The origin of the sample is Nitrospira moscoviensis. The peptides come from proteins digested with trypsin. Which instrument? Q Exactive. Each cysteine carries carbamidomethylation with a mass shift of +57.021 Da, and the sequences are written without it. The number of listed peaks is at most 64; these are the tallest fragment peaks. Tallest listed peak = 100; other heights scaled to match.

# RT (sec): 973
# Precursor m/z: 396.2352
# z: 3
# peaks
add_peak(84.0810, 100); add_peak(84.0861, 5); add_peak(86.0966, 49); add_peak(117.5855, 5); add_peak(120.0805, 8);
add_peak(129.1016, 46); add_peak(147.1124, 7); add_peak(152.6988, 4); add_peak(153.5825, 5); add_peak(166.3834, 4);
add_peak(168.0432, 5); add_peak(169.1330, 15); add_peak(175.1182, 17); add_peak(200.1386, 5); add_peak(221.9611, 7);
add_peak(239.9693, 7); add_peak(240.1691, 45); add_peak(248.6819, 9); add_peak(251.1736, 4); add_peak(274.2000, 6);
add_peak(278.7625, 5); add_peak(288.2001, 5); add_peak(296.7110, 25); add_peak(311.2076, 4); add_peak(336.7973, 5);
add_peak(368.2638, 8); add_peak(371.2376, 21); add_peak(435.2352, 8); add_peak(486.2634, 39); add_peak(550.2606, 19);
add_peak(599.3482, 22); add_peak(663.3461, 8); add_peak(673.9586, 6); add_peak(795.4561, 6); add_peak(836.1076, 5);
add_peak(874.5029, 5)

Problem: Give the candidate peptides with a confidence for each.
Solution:
- KAKPVIDM[+15.9949]IR: near certain, 99%

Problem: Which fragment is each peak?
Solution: {"imm K-NH3": 84.0810, "imm L/I": 86.0966, "y_1+": 175.1182, "b_2+": 200.1386, "y_2+": 288.2001, "b_3-NH3+": 311.2076, "y_3-CH4SO+": 371.2376, "y_3+": 435.2352, "y_4-CH4SO+": 486.2634, "y_4+": 550.2606, "y_5-CH4SO+": 599.3482, "y_5+": 663.3461}

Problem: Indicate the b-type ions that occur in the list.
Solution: b2.

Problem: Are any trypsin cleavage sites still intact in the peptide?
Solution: missed=1; after K1.

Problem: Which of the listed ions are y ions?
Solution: y1, y2, y3, y4 and y5.

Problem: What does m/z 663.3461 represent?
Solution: m/z 663.3461 represents y_5+, namely the last 5 residues (IDMIR), charge 1+.